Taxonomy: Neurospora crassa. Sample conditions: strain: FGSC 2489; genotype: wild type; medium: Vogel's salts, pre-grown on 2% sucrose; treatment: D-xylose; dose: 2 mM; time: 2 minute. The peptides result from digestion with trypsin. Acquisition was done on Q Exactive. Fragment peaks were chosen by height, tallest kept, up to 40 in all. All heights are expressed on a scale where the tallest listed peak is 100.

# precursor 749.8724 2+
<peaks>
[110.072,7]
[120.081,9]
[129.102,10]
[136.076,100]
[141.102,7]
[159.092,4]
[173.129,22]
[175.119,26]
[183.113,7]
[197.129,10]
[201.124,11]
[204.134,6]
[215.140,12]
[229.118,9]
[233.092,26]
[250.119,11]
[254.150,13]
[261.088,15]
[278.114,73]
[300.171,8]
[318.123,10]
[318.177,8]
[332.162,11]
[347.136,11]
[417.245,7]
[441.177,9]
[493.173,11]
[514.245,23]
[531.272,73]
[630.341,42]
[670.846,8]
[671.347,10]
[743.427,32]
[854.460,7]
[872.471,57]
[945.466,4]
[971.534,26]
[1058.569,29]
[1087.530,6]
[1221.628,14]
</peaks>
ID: YNYSVEIVPVC(+57.02)R
Estimated probability: 99%
Mods: carbamidomethylation on C11 | Chemical formula: C67H103N17O20S | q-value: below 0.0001 | Protein: 60S ribosomal export protein NMD3 (NCU08663, Q7S8P0) | Taxon: Neurospora crassa | Precursor neutral mass: 1497.730 Da | Residues the ladder does not order: Y1-N2, P9-C11
What each peak is:
* 136.08 = imm Y
* 175.12 = y1
* 197.13 = internal VP
* 201.12 = internal VE-CO
* 229.12 = internal VE
* 250.12 = a2
* 261.09 = b2-NH3
* 278.11 = b2
* 318.12 = y2-NH3
* 441.18 = b3
* 514.25 = y4-NH3
* 531.27 = y4
* 630.34 = y5
* 743.43 = y6
* 854.46 = y7-H2O
* 872.47 = y7
* 971.53 = y8
* 1058.57 = y9
* 1221.63 = y10